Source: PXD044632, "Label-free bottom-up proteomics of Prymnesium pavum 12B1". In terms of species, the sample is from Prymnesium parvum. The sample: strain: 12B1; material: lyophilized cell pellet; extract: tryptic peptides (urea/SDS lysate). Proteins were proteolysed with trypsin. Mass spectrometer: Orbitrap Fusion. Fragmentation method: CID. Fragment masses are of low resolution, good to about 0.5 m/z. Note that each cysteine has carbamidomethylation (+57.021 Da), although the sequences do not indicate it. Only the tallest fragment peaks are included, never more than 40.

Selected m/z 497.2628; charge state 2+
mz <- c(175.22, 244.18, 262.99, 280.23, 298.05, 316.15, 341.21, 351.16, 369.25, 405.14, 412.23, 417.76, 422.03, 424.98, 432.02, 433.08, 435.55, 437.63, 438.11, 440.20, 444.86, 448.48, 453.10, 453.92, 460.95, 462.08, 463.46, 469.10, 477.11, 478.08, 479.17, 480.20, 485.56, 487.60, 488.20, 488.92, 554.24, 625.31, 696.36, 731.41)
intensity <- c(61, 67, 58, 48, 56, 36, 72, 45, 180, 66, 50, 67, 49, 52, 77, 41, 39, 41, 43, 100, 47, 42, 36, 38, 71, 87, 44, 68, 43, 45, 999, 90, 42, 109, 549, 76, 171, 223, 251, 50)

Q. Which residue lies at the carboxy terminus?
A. R = arginine.

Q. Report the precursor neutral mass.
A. M = (m/z − 1.00728) × 2 = 992.511 Da.

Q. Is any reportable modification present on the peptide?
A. Modifications to report: none.

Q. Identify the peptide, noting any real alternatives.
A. SPLAAGQGHR - confident

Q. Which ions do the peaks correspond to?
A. y1 = 175.22 | b3-H2O = 280.23 | a4 = 341.21 | b4 or y3 = 369.25 | a5 = 412.23 | b5 = 440.20 | y4-H2O or b6-H2O = 479.17 | prec-H2O(2+) = 488.20 | y5 = 554.24 | y6 or b7 = 625.31 | y7 = 696.36